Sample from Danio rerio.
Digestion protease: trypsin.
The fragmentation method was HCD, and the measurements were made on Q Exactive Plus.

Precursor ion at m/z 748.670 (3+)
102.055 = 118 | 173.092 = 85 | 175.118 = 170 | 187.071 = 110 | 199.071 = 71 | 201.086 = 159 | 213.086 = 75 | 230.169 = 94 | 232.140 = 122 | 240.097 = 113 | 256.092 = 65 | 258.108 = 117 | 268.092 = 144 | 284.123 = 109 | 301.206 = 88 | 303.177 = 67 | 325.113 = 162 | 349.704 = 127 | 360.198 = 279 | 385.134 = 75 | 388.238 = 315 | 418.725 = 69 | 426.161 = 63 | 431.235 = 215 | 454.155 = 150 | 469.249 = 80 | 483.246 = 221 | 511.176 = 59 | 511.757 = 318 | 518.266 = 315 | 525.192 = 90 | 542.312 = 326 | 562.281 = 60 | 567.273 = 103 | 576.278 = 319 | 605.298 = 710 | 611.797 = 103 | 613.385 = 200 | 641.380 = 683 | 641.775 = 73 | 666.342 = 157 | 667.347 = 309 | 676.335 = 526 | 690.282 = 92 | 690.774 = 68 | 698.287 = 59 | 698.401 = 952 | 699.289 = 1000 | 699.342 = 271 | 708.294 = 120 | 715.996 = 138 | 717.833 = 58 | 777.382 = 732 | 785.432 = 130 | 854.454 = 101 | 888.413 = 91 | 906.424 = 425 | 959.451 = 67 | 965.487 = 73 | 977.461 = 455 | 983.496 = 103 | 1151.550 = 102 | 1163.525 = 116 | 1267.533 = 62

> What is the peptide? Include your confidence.
[TMT6plex]-ASPGVGSS[Phospho]EGEAETASSAGAGR
Probability: 95%

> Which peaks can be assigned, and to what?
102.055 is Imm-E | 173.092 is int TA | 175.118 is y1 | 187.071 is int EG | 201.086 is int EA | 230.169 is whole tag | 232.140 is y2 | 240.097 is int GEA-H2O | 258.108 is int GEA | 301.206 is b1 | 303.177 is y3 | 360.198 is y4 | 388.238 is b2 | 431.235 is y5 | 518.266 is y6 | 542.312 is b4 | 605.298 is y7 | 613.385 is a5 | 641.380 is b5 | 676.335 is y8 | 698.401 is b6 | 777.382 is y9 | 785.432 is b7 | 854.454 is b8-H3PO4 | 888.413 is y10-H2O | 906.424 is y10 | 959.451 is y11-H2O | 977.461 is y11 | 983.496 is b9-H3PO4 | 1163.525 is y13 | 1267.533 is b11